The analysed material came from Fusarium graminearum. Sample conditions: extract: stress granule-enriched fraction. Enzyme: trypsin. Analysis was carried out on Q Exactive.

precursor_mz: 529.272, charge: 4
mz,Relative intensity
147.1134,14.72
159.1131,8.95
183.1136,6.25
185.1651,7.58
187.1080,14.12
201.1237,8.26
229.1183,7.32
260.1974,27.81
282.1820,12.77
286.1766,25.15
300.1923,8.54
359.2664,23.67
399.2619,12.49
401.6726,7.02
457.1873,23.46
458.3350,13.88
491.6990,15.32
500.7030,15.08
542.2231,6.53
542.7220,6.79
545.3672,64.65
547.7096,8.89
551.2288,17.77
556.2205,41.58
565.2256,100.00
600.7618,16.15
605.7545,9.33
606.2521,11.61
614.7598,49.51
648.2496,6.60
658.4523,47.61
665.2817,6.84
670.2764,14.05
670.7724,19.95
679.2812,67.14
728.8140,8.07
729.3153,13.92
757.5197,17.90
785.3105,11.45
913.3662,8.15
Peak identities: 147.1134 -> y1+ +K | 260.1974 -> y2+ +L | 359.2664 -> y3+ +V | 458.3350 -> y4+ +V | 545.3672 -> y5+ +S | 658.4523 -> y6+ +L | 757.5197 -> y7+ +V | 648.2496 -> b6+ | 785.3105 -> b7+ +H | 913.3662 -> b8+ +Q | 457.1873 -> b8++ | 500.7030 -> b9++ +S | 565.2256 -> b10++ +E | 614.7598 -> b11++ +V | 679.2812 -> b12++ +E | 728.8140 -> b13++ +V | 491.6990 -> b9-H2O++ | 556.2205 -> b10-H2O++ | 605.7545 -> b11-H2O++ | 606.2521 -> b11-NH3++ | 670.2764 -> b12-H2O++ | 670.7724 -> b12-NH3++ | 159.1131 -> int(SV-CO) | 183.1136 -> int(LS-H2O) | 187.1080 -> int(SV) | 201.1237 -> int(LS) | 229.1183 -> int(EV) | 282.1820 -> int(VLS-H2O) | 286.1766 -> int(SVV) | 300.1923 -> int(VLS) | 399.2619 -> int(VLSV) | 729.3153 -> b13++ 13C
Peptide call: N[+0.9840]GHSHNHQSEVEVLSVVLK [more likely than not]; NGHSHN[+0.9840]HQSEVEVLSVVLK [less likely]
Protein match: CobW/HypB/UreG nucleotide-binding domain-containing protein (FUG_LOCUS89411, A0A2H3HSX5)
Taxon: Gibberella zeae
Precursor neutral mass: 2113.059 Da